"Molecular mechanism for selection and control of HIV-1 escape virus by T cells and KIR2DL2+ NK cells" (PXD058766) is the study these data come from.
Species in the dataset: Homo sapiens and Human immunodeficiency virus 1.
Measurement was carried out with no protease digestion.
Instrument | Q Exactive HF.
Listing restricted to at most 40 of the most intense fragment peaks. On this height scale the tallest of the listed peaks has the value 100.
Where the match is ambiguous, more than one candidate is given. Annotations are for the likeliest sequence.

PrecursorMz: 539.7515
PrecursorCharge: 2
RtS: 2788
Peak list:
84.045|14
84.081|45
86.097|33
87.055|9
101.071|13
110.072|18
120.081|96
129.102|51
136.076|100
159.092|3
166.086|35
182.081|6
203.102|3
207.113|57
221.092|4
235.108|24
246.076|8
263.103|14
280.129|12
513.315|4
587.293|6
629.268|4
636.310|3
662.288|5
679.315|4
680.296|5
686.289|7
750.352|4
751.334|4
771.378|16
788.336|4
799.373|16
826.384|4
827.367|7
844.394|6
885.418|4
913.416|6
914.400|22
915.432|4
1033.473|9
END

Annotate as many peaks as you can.
166.086 [y(1)], 280.129 [y(2)], 587.293 [y(5)], 844.394 [y(7)], 915.432 [y(8)], 235.108 [b(2)], 629.268 [b(5)], 686.289 [b(6)], 799.373 [b(7)], 913.416 [b(8)], 263.103 [y(2)-NH3], 826.384 [y(7)-H2O], 827.367 [y(7)-NH3], 207.113 [a(2)], 771.378 [a(7)], 885.418 [a(8)], 84.045 [imm(E-H2O)], 86.097 [imm(L/I)], 87.055 [imm(N)], 101.071 [imm(Q)], 110.072 [imm(H)], 120.081 [imm(F)], 136.076 [imm(Y)]

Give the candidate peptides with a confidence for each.
  YAQEHGLNF, probability 99%